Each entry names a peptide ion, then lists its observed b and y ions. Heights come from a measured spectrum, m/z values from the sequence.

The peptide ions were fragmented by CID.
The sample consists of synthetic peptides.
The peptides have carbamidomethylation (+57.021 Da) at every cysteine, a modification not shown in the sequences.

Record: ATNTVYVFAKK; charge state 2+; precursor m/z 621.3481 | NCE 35
(755.445 100%) (y6)
(535.306 52%) (y9++)
(854.513 33%) (y7)
(585.830 20%) (y10++)
(493.313 18%) (y4)
(592.382 17%) (y5)
(955.561 16%) (y8)
(1069.604 13%) (y9)
(388.183 11%) (b4)
(487.251 7%) (b5)
(346.245 5%) (y3)
(478.284 4%) (y8++)
(275.208 3%) (y2)
(296.694 3%) (y5++)
(967.488 3%) (b9)
(287.135 2%) (b3)
(650.314 2%) (b6)
(749.383 2%) (b7)
(1095.583 2%) (b10)
(896.451 1%) (b8)

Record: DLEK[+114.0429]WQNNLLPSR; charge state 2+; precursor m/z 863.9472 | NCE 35
(359.204 100%) (y3)
(1368.691 80%) (b10)
(1369.734 32%) (y10)
(472.288 30%) (y4)
(1127.596 25%) (y9)
(941.516 20%) (y8)
(813.458 16%) (y7)
(1255.607 14%) (b9)
(685.370 12%) (y10++)
(786.378 11%) (b5)
(699.415 10%) (y6)
(585.372 8%) (y5)
(749.892 8%) (y11++)
(600.299 7%) (b4)
(914.437 6%) (b6)
(806.434 4%) (y12++)
(1028.480 4%) (b7)
(1142.522 3%) (b8)
(358.161 2%) (b3)
(1552.775 2%) (b12)
(628.307 1%) (b9++)
(1465.743 1%) (b11)

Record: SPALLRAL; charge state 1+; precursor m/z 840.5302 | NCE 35
(638.398 100%) (b6)
(709.436 39%) (b7)
(482.297 26%) (b5)
(369.213 25%) (b4)
(656.445 23%) (y6)
(256.129 11%) (b3)
(585.408 11%) (y5)
(753.498 7%) (y7)
(359.240 6%) (y3)
(472.324 6%) (y4)

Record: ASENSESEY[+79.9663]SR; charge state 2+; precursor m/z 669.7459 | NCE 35
(721.255 100%) (y5)
(937.330 51%) (y7)
(634.223 46%) (y4)
(850.298 39%) (y6)
(590.711 34%) (y9++)
(505.181 32%) (y3)
(1051.373 30%) (y8)
(489.194 20%) (b5)
(705.269 18%) (b7)
(402.162 11%) (b4)
(618.237 10%) (b6)
(834.311 9%) (b8)
(1164.373 9%) (b10)
(262.151 7%) (y2)
(469.169 2%) (y7++)
(1180.415 2%) (y9)

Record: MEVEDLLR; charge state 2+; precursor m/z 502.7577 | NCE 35
(744.425 100%) (y6)
(261.090 44%) (b2)
(645.357 36%) (y5)
(873.468 16%) (y7)
(360.159 12%) (b3)
(516.314 11%) (y4)
(288.203 5%) (y2)
(401.287 5%) (y3)
(489.201 5%) (b4)
(372.716 3%) (y6++)
(604.228 3%) (b5)
(830.396 3%) (b7)
(175.119 2%) (y1)
(717.312 2%) (b6)

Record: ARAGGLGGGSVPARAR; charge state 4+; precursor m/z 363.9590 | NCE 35
(309.842 100%) (y10+++)
(464.260 67%) (y10++)
(435.749 44%) (y9++)
(407.238 36%) (y8++)
(526.310 35%) (b6)
(263.658 15%) (b6++)
(290.835 15%) (y9+++)
(378.727 12%) (y7++)
(292.169 11%) (b7++)
(583.331 8%) (b7)
(320.680 7%) (b8++)
(285.677 6%) (y5++)
(335.211 6%) (y6++)
(271.828 4%) (y8+++)
(347.537 4%) (y11+++)
(413.226 4%) (b5)
(349.191 3%) (b9++)
(426.906 1%) (b15+++)

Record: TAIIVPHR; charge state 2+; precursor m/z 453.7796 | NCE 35
(367.737 100%) (y6++)
(409.231 94%) (y3)
(621.383 89%) (y5)
(508.299 65%) (y4)
(286.176 41%) (b3)
(498.329 32%) (b5)
(734.467 29%) (y6)
(399.260 28%) (b4)
(173.092 18%) (b2)
(403.256 13%) (y7++)
(732.440 4%) (b7)
(175.119 2%) (y1)
(254.653 2%) (y4++)
(311.195 2%) (y5++)
(312.178 2%) (y2)

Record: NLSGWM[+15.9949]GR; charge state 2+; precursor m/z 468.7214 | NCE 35
(709.309 100%) (y6)
(228.134 34%) (b2)
(622.277 21%) (y5)
(315.166 6%) (b3)
(565.255 5%) (y4)
(379.176 4%) (y3)
(411.700 4%) (y7++)
(232.140 3%) (y2)
(355.158 3%) (y6++)
(372.188 2%) (b4)
(558.267 2%) (b5)
(705.302 2%) (b6)
(175.119 1%) (y1)

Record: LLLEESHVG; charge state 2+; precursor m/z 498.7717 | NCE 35
(770.368 100%) (y7)
(227.175 30%) (b2)
(657.284 27%) (y6)
(385.688 16%) (y7++)
(461.256 15%) (b8++)
(528.241 12%) (y5)
(340.259 8%) (b3)
(399.199 7%) (y4)
(469.302 6%) (b4)
(822.436 6%) (b7)
(598.345 4%) (b5)
(312.167 3%) (y3)
(883.452 3%) (y8)
(200.103 2%) (y4++)
(411.721 2%) (b7++)
(442.230 2%) (y8++)
(685.377 2%) (b6)
(175.108 1%) (y2)

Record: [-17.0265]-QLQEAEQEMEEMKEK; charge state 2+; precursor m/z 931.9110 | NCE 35
(1310.560 100%) (y10)
(1181.518 98%) (y9)
(810.363 87%) (b7)
(819.853 84%) (y13++)
(793.376 80%) (y6)
(482.225 78%) (b4)
(1053.459 75%) (y8)
(691.302 73%) (y11++)
(353.182 68%) (b3)
(664.333 63%) (y5)
(939.405 62%) (b8)
(535.291 60%) (y4)
(876.395 60%) (y14++)
(553.262 58%) (b5)
(682.304 58%) (b6)
(858.858 54%) (b14++)
(924.417 52%) (y7)
(1381.597 50%) (y11)
(755.824 47%) (y12++)
(1716.709 37%) (b14)
(655.784 36%) (y10++)
(1199.489 33%) (b10)
(1070.446 26%) (b9)
(527.233 25%) (y8++)
(591.262 24%) (y9++)
(794.337 24%) (b13++)
(1510.640 22%) (y12)
(404.250 15%) (y3)
(462.712 15%) (y7++)
(276.155 8%) (y2)
(1328.531 6%) (b11)
(1587.667 5%) (b13)
(1459.572 3%) (b12)
(1638.699 1%) (y13)

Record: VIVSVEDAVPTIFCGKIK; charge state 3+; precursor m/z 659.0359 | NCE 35
(881.974 100%) (y16++)
(832.440 36%) (y15++)
(739.390 11%) (y13++)
(788.924 9%) (y14++)
(213.160 4%) (b2)
(674.868 3%) (y12++)
(312.228 2%) (b3)
(938.516 2%) (y17++)
(532.302 1%) (y9++)
(581.836 1%) (y10++)

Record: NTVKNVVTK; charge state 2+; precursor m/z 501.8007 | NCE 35
(688.435 100%) (y6)
(444.779 82%) (y8++)
(787.504 72%) (y7)
(560.340 54%) (y5)
(248.160 39%) (y2)
(755.441 38%) (b7)
(856.489 33%) (b8)
(394.255 30%) (y7++)
(216.098 23%) (b2)
(347.229 20%) (y3)
(315.166 16%) (b3)
(446.297 15%) (y4)
(656.373 15%) (b6)
(147.113 13%) (y1)
(443.261 13%) (b4)
(428.748 10%) (b8++)
(279.156 8%) (b5++)
(328.690 8%) (b6++)
(344.721 8%) (y6++)
(280.674 5%) (y5++)
(378.224 5%) (b7++)
(557.304 5%) (b5)
(888.551 5%) (y8)